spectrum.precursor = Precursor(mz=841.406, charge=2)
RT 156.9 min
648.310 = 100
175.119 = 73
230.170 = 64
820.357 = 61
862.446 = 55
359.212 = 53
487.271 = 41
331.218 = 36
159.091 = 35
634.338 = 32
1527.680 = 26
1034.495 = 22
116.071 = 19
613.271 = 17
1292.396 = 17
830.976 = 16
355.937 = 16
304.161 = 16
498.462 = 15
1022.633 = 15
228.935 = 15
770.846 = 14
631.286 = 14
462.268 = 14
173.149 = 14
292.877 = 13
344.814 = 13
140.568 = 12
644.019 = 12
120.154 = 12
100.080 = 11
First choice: (+229.16)-EQFLDGDGWTER, probability 0.99
Formula: C71[13C]4H109N18[15N]O25; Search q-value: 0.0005; Protein match: Calreticulin (CALR, P15253); Neutral mass: 1680.797 Da
Assignments: 175.119: y1+, 304.161: y2+, 648.310: y5+, 820.357: y7+, 359.212: b1+, 487.271: b2+, 634.338: b3+, 862.446: b5+, 1034.495: b7+, 631.286: y5-NH3+, 331.218: a1+, 159.091: W immonium, 230.170: whole tag

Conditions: Species: Oryctolagus cuniculus. Sample conditions: strain: New Zealand White; material: left ventricular myocardium; tmt channels: daunorubicin-treated and saline control, 3 animals each. The proteins were cleaved with trypsin. Peptides were fragmented with HCD and the spectra were recorded on Q Exactive.